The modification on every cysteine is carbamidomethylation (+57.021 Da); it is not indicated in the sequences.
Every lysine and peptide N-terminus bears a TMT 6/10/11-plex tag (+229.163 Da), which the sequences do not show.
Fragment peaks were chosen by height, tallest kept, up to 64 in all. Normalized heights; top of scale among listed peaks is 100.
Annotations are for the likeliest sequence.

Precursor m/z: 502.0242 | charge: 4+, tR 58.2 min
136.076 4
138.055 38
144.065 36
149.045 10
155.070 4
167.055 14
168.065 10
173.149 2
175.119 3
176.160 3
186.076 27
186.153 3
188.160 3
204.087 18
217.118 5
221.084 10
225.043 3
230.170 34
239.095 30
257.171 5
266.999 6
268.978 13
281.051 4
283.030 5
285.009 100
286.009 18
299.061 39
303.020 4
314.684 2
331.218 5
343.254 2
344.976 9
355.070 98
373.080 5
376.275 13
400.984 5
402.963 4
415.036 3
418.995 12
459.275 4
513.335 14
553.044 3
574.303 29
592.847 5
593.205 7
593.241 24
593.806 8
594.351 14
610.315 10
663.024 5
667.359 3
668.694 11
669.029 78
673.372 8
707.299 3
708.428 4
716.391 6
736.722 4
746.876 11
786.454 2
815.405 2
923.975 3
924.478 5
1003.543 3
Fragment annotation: 376.275 is y1 +K; 513.335 is y2 +H; 257.171 is y2++; 610.315 is y9++; 716.391 is y11++ +VL; 331.218 is b1 +T; 459.275 is b2 +Q; 574.303 is b3 +D; 673.372 is b4 +V; 786.454 is b5 +L; 815.405 is b13++; 669.029 is prec+++; 230.170 is whole tag
Best candidate: TQDVLPTSQGVDHK with a sodium ion in place of a proton (+21.982 Da) (unlocalised) (40%); else something unlisted (60%)

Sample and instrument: In terms of species, the sample is from Homo sapiens. The study asks which biological pathways depend on each of the three main O-glycan initiating enzymes (GalNAc-T1, T2, T3) in keratinocytes. Isogenic HaCaT knockout lines were compared with wild type using transcriptomics, phosphoproteomics and differential O-glycoproteomics. These runs are high pH fractions of one TMT10plex-labelled mix of wild type and knockout clones, enriched for O-glycopeptides by Jacalin lectin. Conditions of this sample: run type: fraction series; strain: HaCaT; material: keratinocyte cell line; extract: Jacalin lectin enriched desialylated O-glycopeptides; method: TMT10plex, Orbitrap Fusion, HCD/ETD; mixed conditions: wild type, GALNT1 knockout, GALNT2 knockout, GALNT3 knockout (three clones each); fraction: high pH fraction 3. Protease used: trypsin.